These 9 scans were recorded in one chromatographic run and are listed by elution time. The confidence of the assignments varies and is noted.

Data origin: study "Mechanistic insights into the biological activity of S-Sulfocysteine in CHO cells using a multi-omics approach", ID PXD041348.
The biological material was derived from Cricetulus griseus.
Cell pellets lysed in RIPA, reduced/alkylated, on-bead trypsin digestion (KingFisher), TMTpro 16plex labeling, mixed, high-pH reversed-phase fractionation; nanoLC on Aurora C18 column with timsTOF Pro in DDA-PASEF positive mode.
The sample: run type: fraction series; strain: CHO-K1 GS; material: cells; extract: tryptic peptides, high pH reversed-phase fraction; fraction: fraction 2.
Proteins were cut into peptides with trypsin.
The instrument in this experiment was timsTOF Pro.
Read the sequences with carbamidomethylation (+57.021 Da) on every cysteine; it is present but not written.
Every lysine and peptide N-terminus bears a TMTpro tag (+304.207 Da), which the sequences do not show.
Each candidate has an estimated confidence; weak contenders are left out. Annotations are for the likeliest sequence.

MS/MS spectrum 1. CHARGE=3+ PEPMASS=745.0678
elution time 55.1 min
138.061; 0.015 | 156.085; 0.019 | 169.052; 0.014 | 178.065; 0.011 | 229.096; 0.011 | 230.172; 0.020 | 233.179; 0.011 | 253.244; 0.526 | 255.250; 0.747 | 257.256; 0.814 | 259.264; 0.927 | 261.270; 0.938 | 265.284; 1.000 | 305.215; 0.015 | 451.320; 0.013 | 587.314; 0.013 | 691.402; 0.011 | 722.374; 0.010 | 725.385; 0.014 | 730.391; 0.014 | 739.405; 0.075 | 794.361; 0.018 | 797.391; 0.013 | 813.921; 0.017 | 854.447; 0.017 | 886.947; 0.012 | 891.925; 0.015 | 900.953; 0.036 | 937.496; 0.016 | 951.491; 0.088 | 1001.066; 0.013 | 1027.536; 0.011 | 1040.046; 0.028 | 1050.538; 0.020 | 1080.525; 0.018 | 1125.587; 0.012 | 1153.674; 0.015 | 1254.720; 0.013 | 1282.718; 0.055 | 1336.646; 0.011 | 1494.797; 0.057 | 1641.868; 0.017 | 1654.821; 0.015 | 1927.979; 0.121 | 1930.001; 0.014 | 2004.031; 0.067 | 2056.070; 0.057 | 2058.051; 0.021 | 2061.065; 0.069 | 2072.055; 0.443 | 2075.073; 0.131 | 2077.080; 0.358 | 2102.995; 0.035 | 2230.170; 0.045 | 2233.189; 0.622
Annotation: cleaved tag 305.215 | y1+ 451.320 | y3-NH3+ 722.374 | y3+ 739.405 | y4+ 854.447 | y5+ 951.491 | y6+ 1080.525 | b5+ 1153.674 | a6+ 1254.720 | b6+ 1282.718 | b8+ 1494.797 | y8+ 1641.868 | b9+ 1654.821 | p+ 2233.189
Likeliest peptide: GTEKEEPDCQK (confidence 0.90)
Modifications: only the fixed ones

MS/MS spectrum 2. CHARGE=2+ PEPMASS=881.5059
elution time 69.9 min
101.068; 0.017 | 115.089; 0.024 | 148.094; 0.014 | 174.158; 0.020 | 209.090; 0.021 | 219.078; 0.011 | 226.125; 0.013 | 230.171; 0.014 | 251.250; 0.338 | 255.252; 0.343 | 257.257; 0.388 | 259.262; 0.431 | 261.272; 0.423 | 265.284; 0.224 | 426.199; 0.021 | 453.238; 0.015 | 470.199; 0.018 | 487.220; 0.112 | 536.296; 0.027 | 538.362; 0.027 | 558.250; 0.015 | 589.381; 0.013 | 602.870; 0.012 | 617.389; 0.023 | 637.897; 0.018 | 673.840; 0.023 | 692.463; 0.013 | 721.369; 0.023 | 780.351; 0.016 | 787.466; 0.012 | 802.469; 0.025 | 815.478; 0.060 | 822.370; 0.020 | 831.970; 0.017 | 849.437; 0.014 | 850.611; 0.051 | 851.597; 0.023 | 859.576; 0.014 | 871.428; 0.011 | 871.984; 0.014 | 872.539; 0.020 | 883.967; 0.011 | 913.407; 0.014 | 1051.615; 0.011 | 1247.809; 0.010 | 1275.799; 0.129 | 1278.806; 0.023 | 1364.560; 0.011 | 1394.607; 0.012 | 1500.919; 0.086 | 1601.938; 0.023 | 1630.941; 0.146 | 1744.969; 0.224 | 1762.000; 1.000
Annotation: y4-NH3+ 470.199 | y4+ 487.220 | y5+ 558.250 | b5++ 602.870 | b9++ 815.478 | b2+ 850.611 | a6+ 1247.809 | b6+ 1275.799 | b8+ 1500.919 | p+ 1762.000
Likeliest peptide: LKPQEAPQEN (confidence 0.75); none of these (confidence 0.25)

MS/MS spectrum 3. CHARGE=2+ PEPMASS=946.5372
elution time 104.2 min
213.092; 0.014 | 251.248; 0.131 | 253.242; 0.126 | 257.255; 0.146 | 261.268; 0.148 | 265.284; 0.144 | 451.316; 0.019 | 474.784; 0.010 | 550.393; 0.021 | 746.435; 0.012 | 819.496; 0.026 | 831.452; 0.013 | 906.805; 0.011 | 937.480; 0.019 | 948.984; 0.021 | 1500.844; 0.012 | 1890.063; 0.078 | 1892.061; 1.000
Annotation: y1+ 451.316 | y2+ 550.393 | y5+ 819.496 | b5+ 831.452 | y11+ 1500.844
Likeliest peptide: SPDINIEGPDVK (confidence 0.90)
Modifications: only the fixed ones

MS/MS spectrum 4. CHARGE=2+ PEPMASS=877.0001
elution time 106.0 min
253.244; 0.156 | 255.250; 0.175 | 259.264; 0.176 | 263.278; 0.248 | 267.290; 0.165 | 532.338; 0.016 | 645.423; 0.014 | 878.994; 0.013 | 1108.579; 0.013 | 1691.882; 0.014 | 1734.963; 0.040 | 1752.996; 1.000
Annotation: b2+ 532.338 | b3+ 645.423 | y8+ 1108.579 | p+ 1752.996
Likeliest peptide: NIIGGLDEEGK (confidence 0.60); none of these (confidence 0.40)

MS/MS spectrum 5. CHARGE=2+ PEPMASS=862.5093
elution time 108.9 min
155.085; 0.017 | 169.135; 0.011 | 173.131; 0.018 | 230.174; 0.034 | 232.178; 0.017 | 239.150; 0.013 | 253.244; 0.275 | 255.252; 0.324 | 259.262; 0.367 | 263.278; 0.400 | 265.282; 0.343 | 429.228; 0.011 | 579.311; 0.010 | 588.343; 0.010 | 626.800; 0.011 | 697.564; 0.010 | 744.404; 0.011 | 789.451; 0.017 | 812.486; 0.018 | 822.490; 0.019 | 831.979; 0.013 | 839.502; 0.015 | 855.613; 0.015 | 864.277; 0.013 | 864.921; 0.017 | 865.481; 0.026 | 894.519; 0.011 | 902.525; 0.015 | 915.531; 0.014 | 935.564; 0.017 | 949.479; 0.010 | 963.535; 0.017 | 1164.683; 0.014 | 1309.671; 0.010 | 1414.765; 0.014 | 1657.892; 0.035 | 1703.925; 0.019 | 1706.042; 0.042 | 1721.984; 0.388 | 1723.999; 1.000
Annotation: none made
Likeliest peptide: not identified

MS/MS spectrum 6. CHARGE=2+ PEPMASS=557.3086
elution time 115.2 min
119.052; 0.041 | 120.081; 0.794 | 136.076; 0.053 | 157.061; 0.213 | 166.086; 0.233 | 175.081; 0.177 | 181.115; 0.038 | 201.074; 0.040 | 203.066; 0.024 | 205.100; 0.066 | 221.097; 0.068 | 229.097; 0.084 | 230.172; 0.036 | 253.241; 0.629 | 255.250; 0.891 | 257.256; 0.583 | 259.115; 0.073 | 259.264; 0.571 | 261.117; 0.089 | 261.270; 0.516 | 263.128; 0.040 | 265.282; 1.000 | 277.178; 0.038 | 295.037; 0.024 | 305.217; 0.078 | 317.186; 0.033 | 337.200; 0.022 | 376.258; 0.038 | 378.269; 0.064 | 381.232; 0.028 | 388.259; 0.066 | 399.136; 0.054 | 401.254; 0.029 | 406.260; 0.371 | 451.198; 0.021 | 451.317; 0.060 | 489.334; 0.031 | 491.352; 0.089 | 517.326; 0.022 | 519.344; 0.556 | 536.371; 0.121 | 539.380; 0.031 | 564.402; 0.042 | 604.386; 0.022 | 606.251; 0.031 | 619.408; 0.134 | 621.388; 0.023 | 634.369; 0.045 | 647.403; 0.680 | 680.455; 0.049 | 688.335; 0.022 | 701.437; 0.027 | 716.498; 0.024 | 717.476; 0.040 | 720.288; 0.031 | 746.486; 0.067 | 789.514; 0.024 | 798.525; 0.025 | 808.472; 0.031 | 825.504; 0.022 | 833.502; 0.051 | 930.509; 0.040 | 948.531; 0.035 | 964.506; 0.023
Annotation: immonium F 120.081 | y1+ 166.086 | a1+ 378.269 | b1+ 406.260 | a2+ 491.352 | b2+ 519.344 | a3+ 619.408 | b3+ 647.403 | b5+ 833.502 | b6+ 948.531
Likeliest peptide: TIQVSDF (confidence 0.95)
Modifications: only the fixed ones

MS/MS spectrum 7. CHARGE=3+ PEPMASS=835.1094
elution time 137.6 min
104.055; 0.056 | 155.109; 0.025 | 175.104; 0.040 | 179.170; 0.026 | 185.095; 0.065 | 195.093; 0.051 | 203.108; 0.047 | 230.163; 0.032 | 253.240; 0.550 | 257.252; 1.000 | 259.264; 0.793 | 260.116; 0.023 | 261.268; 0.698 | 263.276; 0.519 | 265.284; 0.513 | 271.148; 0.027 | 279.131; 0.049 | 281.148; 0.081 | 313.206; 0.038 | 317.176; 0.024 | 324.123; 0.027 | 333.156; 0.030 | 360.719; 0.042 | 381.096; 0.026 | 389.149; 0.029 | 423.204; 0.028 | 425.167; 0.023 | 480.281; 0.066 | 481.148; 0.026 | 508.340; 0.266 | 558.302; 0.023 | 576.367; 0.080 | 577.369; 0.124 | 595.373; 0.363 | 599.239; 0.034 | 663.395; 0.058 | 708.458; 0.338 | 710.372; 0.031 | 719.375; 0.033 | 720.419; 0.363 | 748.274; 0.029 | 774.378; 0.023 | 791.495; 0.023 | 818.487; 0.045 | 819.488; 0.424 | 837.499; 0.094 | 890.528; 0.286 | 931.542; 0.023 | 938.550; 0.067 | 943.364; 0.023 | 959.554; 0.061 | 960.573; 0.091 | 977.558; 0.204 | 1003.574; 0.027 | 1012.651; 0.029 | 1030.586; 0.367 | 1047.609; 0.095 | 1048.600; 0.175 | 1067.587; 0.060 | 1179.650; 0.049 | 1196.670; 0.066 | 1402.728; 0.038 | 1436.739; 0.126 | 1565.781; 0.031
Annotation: immonium M 104.055 | int MQE 389.149 | y2+ 508.340 | b3+ 576.367 | y3-H2O+ 577.369 | y3+ 595.373 | b4+ 663.395 | y4+ 708.458 | b5+ 720.419 | a6+ 791.495 | b6+ 819.488 | y5+ 837.499 | b7+ 890.528 | y6+ 938.550 | b8-H2O+ 959.554 | b8+ 977.558 | b9-H2O+ 1030.586 | b9+ 1048.600 | y7+ 1067.587 | b10+ 1179.650 | b12+ 1436.739 | b13+ 1565.781
Likeliest peptide: SLASGVASAMQEETELSGK (confidence 0.99)
Modifications: only the fixed ones

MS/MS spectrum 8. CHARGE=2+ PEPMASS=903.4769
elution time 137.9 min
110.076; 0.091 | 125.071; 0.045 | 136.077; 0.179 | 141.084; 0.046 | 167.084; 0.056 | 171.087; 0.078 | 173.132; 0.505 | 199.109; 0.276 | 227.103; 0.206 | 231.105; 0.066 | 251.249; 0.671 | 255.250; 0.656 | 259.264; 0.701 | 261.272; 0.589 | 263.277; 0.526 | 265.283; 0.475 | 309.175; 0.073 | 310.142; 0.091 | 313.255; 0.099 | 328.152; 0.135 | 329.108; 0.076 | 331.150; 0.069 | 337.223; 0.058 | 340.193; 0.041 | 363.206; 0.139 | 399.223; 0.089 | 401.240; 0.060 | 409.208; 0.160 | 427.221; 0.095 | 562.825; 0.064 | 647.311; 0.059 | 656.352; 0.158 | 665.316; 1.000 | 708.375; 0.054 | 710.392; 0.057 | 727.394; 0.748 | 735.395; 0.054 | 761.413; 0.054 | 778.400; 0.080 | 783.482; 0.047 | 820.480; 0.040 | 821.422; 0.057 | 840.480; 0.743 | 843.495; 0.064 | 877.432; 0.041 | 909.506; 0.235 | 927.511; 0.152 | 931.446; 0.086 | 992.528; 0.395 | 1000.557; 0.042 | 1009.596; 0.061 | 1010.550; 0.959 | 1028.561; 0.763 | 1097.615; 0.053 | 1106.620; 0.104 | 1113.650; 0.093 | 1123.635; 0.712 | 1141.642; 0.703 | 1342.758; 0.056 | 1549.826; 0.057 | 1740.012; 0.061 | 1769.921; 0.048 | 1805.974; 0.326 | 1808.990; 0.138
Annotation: immonium Y 136.077 | int PE-CO 199.109 | int PE 227.103 | int PET-H2O 310.142 | int PET 328.152 | int STIP 399.223 | int PETV 427.221 | y6-H2O+ 647.311 | b3+ 656.352 | y6+ 665.316 | b4+ 727.394 | y7+ 778.400 | b5+ 840.480 | b6-H2O+ 909.506 | b6+ 927.511 | b7-H2O+ 1010.550 | b7+ 1028.561 | a8+ 1113.650 | b8-H2O+ 1123.635 | b8+ 1141.642
Likeliest peptide: SYTAISTIPETVGY (confidence 0.90)
Modifications: only the fixed ones

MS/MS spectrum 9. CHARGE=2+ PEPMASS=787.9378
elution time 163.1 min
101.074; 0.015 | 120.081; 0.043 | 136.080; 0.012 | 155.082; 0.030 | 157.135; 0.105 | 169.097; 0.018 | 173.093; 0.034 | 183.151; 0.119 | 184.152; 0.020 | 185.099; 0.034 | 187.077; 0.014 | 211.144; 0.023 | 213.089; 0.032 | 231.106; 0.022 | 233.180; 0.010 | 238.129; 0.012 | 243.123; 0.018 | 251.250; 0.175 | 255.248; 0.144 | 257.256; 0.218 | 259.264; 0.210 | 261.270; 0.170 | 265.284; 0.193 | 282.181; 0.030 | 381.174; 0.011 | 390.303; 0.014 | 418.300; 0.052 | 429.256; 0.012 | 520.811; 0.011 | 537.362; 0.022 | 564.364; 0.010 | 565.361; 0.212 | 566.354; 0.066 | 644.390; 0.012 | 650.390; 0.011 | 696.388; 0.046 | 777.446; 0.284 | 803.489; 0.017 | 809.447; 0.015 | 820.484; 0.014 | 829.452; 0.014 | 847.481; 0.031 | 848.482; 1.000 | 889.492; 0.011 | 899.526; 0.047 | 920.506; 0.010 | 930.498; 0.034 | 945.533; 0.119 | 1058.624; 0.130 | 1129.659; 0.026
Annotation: immonium F 120.081 | int AP 169.097 | int PL-CO 183.151 | int PL-CO isotope 184.152 | int PL 211.144 | int PD 213.089 | int APL 282.181 | int PDAP 381.174 | a1+ 390.303 | b1+ 418.300 | a2+ 537.362 | b2+ 565.361 | b4+ 777.446 | a5+ 820.484 | b5+ 848.482 | b6+ 945.533 | b7+ 1058.624 | b8+ 1129.659
Likeliest peptide: LFPDAPLALEAN (confidence 0.98)
Modifications: only the fixed ones